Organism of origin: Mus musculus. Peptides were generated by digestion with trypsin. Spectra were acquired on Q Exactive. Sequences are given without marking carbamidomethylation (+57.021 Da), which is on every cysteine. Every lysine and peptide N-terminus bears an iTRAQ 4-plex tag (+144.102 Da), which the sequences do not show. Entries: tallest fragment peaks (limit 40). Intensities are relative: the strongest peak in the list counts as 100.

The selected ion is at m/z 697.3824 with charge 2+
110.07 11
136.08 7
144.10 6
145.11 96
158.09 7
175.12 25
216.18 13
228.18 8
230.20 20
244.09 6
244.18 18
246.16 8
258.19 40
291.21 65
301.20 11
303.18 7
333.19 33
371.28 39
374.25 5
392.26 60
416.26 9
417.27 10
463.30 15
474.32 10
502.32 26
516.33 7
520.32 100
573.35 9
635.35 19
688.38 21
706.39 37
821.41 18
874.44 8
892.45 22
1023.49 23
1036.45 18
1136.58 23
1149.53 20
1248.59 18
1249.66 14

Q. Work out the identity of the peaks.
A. y1 +K 291.21, y2 +T 392.26, y3 +A 463.30, y4 +G 520.32, y5 +D 635.35, y6 +A 706.39, y7 +D 821.41, y8 +A 892.45, y9 +M 1023.49, y10 +L 1136.58, b1 +I 258.19, b2 +L 371.28, b3 +M 502.32, b4 +A 573.35, b5 +D 688.38, b7 +AD 874.44, y2-H2O 374.25, a1 230.20, a3 474.32, internal ADG 244.09, cleaved tag 145.11

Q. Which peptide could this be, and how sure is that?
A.
1. ILMADADGATK (prob. 0.99)

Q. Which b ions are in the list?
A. b1, b2, b3, b4, b5 and b7.

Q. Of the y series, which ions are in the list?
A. y1, y2, y3, y4, y5, y6, y7, y8, y9 and y10.